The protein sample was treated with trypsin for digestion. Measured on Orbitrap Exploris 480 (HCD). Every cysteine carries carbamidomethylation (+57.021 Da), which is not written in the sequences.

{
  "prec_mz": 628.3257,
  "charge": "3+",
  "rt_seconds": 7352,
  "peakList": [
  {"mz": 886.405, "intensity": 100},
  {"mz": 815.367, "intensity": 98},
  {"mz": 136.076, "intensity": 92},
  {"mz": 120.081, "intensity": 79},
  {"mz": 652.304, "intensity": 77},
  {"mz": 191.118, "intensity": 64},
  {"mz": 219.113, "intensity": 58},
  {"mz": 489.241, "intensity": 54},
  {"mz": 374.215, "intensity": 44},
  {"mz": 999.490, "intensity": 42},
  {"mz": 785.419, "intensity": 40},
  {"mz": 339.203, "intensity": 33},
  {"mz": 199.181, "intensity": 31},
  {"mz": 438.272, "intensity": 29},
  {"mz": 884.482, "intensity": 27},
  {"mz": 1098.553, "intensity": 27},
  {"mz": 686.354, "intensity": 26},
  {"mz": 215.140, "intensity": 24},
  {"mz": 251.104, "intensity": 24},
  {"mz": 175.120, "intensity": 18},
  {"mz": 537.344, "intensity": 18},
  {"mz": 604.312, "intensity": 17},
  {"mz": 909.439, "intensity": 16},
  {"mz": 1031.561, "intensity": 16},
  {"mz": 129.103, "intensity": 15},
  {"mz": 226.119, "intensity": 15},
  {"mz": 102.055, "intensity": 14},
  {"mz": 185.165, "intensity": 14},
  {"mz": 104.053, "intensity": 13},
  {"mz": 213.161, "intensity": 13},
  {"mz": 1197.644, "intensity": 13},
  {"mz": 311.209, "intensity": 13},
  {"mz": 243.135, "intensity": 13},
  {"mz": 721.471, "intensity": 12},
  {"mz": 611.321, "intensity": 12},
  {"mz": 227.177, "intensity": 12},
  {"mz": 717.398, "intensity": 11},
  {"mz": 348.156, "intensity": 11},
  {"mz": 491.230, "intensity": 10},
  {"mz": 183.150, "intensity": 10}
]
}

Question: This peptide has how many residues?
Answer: Number of residues: 18.

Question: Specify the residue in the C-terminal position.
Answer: Arginine, i.e. R.

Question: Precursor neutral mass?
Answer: Subtract 1.00728 from the m/z and multiply the result by 3: 1881.955 Da.

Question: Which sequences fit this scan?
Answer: AFEPAGLVVLAYYDAGAR
Probability: 99%

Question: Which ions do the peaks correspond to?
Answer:
* 102.055 = imm(E)
* 120.081 = imm(F)
* 136.076 = imm(Y)
* 175.120 = y1
* 185.165 = int. LV-28
* 191.118 = a2
* 213.161 = int. LV
* 219.113 = b2
* 226.119 = int. PAG
* 339.203 = int. PAGL
* 348.156 = b3
* 374.215 = y4
* 438.272 = int. PAGLV
* 489.241 = y5
* 652.304 = y6
* 686.354 = b7
* 785.419 = b8
* 815.367 = y7
* 884.482 = b9
* 886.405 = y8
* 999.490 = y9
* 1098.553 = y10

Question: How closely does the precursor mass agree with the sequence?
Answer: Expected m/z 628.3281; deviation -3.8 ppm.

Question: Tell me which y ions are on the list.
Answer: y1, y4, y5, y6, y7, y8, y9 and y10.